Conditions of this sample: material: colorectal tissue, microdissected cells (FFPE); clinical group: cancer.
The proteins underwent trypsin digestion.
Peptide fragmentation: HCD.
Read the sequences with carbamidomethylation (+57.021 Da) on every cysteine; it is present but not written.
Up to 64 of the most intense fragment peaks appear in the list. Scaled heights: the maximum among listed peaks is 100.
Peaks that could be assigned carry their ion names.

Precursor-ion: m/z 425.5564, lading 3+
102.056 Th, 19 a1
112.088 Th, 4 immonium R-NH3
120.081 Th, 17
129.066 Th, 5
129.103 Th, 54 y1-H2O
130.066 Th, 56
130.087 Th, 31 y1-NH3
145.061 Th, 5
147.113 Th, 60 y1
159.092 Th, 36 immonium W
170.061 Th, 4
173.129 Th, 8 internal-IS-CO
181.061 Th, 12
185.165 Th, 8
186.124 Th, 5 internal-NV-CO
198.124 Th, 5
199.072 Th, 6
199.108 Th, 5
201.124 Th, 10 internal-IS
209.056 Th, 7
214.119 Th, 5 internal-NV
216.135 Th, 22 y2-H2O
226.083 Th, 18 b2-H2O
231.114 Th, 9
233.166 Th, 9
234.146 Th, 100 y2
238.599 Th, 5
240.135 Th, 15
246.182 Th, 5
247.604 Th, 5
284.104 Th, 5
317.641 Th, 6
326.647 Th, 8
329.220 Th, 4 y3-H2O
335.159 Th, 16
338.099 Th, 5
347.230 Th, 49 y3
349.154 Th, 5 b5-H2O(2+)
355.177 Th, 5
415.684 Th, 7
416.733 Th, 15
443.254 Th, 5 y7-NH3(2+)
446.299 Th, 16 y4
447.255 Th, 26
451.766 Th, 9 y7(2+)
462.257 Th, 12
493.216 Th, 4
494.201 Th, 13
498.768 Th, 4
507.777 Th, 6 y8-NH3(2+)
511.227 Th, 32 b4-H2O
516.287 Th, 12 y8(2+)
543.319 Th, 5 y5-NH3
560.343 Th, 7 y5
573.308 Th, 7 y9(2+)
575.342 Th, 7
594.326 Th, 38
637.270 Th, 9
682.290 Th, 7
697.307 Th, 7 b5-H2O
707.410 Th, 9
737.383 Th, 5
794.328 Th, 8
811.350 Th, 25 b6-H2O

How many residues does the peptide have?
Peptide length = 10 residues.

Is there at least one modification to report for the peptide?
The answer is no.

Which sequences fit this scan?
ENERWNVISK
Estimated probability: 0.99
Could also be: n/a

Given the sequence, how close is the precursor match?
m/z calculated: 425.5544. Resulting error: +4.6 ppm.

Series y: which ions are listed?
y1, y2, y3, y4, y5, y7, y8 and y9.